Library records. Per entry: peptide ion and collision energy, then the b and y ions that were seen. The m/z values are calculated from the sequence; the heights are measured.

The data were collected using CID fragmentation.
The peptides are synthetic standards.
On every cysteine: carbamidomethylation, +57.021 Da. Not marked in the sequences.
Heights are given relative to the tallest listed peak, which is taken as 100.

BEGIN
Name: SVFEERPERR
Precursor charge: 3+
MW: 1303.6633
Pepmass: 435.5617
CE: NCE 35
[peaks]
166.114; 1% = y2 2+
175.119; 2% = y1
187.108; 6% = b2
230.635; 2% = y3 2+
279.161; 1% = y4 2+
331.220; 1% = y2
334.176; 1% = b3
357.212; 6% = y5 2+
421.733; 7% = y6 2+
460.263; 1% = y3
463.219; 1% = b4
486.254; 8% = y7 2+
487.733; 1% = b8 2+
557.315; 1% = y4
559.789; 100% = y8 2+
565.783; 1% = b9 2+
592.261; 1% = b5
609.323; 1% = y9 2+
713.417; 1% = y5
748.362; 1% = b6
845.415; 1% = b7
974.458; 1% = b8
END

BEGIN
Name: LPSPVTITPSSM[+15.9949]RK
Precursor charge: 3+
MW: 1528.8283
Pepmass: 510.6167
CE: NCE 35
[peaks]
147.113; 1% = y1
211.144; 13% = b2
269.144; 1% = y4 2+
298.176; 6% = b3
303.214; 1% = y2
361.187; 12% = y6 2+
395.229; 1% = b4
411.711; 12% = y7 2+
450.249; 1% = y3
468.253; 2% = y8 2+
494.297; 2% = b5
518.776; 12% = y9 2+
537.281; 1% = y4
568.311; 8% = y10 2+
595.345; 2% = b6
616.837; 59% = y11 2+
624.313; 1% = y5
660.353; 100% = y12 2+
692.369; 1% = b13 2+
708.879; 61% = y13 2+
721.366; 9% = y6
809.477; 1% = b8
822.414; 2% = y7
906.529; 1% = b9
935.498; 1% = y8
1036.546; 1% = y9
1135.614; 1% = y10
END

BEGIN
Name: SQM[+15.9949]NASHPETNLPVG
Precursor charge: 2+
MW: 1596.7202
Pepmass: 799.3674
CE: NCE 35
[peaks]
272.160; 37% = y3
363.133; 1% = b3
385.245; 5% = y4
435.182; 1% = b8 2+
477.176; 1% = b4
482.248; 1% = y9 2+
499.287; 1% = y5
548.213; 2% = b5
550.227; 1% = b10 2+
561.283; 1% = y11 2+
600.335; 4% = y6
607.249; 2% = b11 2+
618.304; 1% = y12 2+
635.245; 2% = b6
663.791; 12% = b12 2+
691.822; 4% = y13 2+
712.317; 20% = b13 2+
729.378; 2% = y7
761.851; 76% = b14 2+
772.304; 15% = b7
826.430; 12% = y8
869.357; 1% = b8
963.489; 3% = y9
998.400; 7% = b9
1050.521; 4% = y10
1099.447; 3% = b10
1121.559; 1% = y11
1213.490; 10% = b11
1235.601; 1% = y12
1326.574; 100% = b12
1382.637; 1% = y13
END

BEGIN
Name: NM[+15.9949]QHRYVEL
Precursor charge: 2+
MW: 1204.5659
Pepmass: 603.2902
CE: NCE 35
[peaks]
261.145; 3% = y2
262.086; 6% = b2
340.192; 1% = y5 2+
342.156; 4% = b5 2+
360.213; 1% = y3
390.144; 3% = b3
408.722; 1% = y6 2+
423.687; 25% = b6 2+
473.222; 56% = b7 2+
527.203; 7% = b4
537.743; 100% = b8 2+
679.377; 13% = y5
683.304; 8% = b5
816.436; 12% = y6
846.368; 6% = b6
944.495; 11% = y7
945.436; 18% = b7
1074.479; 1% = b8
1091.530; 1% = y8
END

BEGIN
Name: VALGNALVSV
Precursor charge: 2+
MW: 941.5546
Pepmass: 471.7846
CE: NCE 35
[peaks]
171.113; 6% = b2
205.118; 46% = y2
284.197; 5% = b3
304.187; 12% = y3
341.218; 100% = b4
417.271; 17% = y4
455.261; 19% = b5
488.308; 11% = y5
526.298; 18% = b6
602.351; 2% = y6
639.382; 15% = b7
659.372; 5% = y7
738.451; 85% = b8
772.456; 4% = y8
825.483; 21% = b9
843.493; 2% = y9
END

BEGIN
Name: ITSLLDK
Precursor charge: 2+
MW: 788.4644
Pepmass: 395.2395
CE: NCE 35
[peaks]
147.113; 1% = y1
215.139; 36% = b2
262.140; 2% = y2
288.174; 1% = y5 2+
302.171; 1% = b3
338.697; 1% = y6 2+
375.224; 4% = y3
415.255; 1% = b4
488.308; 3% = y4
528.339; 1% = b5
575.340; 100% = y5
643.366; 1% = b6
676.388; 31% = y6
END

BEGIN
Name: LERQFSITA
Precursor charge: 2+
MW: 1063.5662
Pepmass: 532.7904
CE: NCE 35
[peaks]
191.103; 38% = y2
243.134; 5% = b2
304.187; 3% = y3
381.201; 2% = b6 2+
391.219; 5% = y4
399.235; 4% = b3
411.727; 1% = y7 2+
437.743; 11% = b7 2+
488.267; 100% = b8 2+
527.294; 2% = b4
538.287; 1% = y5
666.346; 1% = y6
674.362; 14% = b5
761.394; 11% = b6
822.447; 7% = y7
874.478; 99% = b7
951.489; 1% = y8
975.526; 1% = b8
END